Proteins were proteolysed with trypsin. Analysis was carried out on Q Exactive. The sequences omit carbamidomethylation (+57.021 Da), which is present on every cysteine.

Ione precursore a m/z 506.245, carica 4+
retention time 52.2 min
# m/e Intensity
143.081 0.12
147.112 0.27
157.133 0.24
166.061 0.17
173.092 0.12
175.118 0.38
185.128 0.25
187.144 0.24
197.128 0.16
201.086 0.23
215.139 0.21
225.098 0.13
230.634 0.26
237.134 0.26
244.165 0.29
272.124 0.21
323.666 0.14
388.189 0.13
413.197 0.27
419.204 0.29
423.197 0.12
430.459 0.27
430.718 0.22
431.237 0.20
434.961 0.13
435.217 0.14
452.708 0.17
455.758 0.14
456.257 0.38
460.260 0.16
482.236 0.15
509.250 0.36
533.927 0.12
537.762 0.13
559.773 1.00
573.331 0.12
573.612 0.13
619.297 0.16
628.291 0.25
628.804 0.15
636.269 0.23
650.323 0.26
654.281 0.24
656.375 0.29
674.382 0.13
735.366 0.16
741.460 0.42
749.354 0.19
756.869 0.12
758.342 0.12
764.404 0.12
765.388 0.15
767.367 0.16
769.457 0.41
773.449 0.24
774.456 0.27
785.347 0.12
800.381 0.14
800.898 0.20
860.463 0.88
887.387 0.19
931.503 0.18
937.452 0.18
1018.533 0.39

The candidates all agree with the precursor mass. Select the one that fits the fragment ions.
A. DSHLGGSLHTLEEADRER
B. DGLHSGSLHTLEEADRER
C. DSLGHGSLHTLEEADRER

DGLHSGSLHTLEEADRER, choice B.

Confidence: very strong
Ions assigned:
y1: 175.118
y3^2+: 230.634
y5^2+: 323.666
y6^2+: 388.189
y10^3+: 419.204
b4: 423.197
y15^4+: 434.961
y7^2+: 452.708
y3: 460.260
y8^2+: 509.250
y14^3+: 533.927
b16^3+: 573.612
y10-H2O^2+: 619.297
b7-H2O: 636.269
b7: 654.281
b8-H2O: 749.354
y13^2+: 756.869
y6-NH3: 758.342
b8: 767.367
y14^2+: 800.381
y7-NH3: 887.387